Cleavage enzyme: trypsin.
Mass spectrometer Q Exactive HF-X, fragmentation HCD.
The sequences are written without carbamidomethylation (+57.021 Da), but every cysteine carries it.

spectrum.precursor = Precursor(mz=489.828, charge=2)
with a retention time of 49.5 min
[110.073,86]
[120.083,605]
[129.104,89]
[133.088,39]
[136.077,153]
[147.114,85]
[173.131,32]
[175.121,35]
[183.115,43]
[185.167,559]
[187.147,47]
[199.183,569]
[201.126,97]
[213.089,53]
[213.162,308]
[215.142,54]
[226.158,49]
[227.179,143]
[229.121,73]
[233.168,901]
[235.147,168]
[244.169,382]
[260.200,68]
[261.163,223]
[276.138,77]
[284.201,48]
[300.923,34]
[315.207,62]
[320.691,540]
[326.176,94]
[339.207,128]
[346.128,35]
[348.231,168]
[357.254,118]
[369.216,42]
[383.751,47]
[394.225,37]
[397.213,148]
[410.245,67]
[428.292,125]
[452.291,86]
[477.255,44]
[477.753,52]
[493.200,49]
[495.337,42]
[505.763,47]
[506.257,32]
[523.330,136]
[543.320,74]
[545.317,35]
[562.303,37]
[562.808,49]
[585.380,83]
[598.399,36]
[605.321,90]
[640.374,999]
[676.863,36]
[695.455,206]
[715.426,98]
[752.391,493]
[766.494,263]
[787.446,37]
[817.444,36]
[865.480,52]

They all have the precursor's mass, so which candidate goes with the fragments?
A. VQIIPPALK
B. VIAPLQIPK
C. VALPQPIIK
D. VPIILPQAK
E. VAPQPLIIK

VIAPLQIPK, candidate B. Matches (b and y ions) = 3 for A, 10 for B, 6 for C, 1 for D and 2 for E.

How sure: confident, 99%
Interpreted peaks: 129.104 is y1-H2O, 147.114 is y1, 185.167 is a2, 213.162 is b2, 226.158 is y2-H2O, 244.169 is y2, 284.201 is b3, 339.207 is int. PLQ, 348.231 is y6²⁺, 357.254 is y3, 383.751 is y7²⁺, 410.245 is int. APLQ, 452.291 is int. PLQI, 598.399 is y5, 695.455 is y6, 766.494 is y7